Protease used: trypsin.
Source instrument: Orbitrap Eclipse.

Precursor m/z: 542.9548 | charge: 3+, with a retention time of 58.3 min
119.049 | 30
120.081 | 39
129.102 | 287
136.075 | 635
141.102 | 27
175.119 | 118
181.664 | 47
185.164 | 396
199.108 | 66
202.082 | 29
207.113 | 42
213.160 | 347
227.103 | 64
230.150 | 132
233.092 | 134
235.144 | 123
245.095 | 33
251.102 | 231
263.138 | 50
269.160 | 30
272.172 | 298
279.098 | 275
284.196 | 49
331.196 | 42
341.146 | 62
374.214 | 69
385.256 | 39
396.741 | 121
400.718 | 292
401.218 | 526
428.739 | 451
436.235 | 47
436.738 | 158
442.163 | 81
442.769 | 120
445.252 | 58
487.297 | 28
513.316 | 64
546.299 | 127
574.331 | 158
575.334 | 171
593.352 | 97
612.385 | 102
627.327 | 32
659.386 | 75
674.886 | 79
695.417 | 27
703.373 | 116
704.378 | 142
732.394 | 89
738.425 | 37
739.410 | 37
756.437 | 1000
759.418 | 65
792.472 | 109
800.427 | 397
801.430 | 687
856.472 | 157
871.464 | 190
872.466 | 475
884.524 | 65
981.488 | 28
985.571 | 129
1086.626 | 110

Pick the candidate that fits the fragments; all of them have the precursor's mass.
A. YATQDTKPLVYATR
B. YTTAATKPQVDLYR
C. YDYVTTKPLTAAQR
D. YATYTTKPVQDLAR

C fits best.

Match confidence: firm, 99%
Fragment annotation: 175.119 y1 | 374.214 y3 | 445.252 y4 | 546.299 y5 | 659.386 y6 | 756.437 y7 | 884.524 y8 | 442.769 y8^2+ | 985.571 y9 | 1086.626 y10 | 593.352 y11^2+ | 674.886 y12^2+ | 732.394 y13^2+ | 279.098 b2 | 442.163 b3 | 627.327 b11^2+ | 738.425 y7-H2O | 739.410 y7-NH3 | 251.102 a2 | 331.196 int(TTK) | 136.075 imm(Y)
Probable co-eluting peptide: VLAPESLAQR (2+, m/z 542.31): 213.160 b2 | 284.196 b3 | 487.297 y4 | 574.331 y5 | 703.373 y6 | 800.427 y7 | 871.464 y8